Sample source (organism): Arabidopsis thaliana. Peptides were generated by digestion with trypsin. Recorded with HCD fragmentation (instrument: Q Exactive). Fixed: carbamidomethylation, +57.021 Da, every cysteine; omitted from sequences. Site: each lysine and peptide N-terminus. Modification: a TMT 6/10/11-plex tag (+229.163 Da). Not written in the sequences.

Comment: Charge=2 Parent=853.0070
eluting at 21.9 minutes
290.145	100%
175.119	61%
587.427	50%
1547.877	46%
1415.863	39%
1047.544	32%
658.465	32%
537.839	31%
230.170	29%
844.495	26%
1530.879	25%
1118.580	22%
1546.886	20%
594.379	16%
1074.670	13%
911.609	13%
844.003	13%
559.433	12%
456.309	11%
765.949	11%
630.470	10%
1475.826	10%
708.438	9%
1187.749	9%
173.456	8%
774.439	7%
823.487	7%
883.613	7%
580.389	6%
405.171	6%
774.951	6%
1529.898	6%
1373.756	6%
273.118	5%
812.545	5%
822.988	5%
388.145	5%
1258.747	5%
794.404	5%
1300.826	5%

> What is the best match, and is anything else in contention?
* KAPGVYIIDDR 99%

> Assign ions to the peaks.
- 175.119: y1
- 230.170: whole tag
- 273.118: y2-NH3
- 290.145: y2
- 388.145: y3-NH3
- 405.171: y3
- 456.309: b5 2+
- 537.839: b6 2+
- 559.433: a1
- 587.427: b1
- 594.379: b7 2+
- 630.470: a2
- 658.465: b2
- 708.438: b9 2+
- 765.949: b10 2+
- 794.404: y6
- 812.545: b4
- 844.003: p-H2O 2+
- 844.495: p-NH3 2+
- 883.613: a5
- 911.609: b5
- 1047.544: y9
- 1074.670: b6
- 1118.580: y10
- 1187.749: b7
- 1300.826: b8
- 1415.863: b9
- 1530.879: b10

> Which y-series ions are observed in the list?
y1, y2, y3, y6, y9 and y10.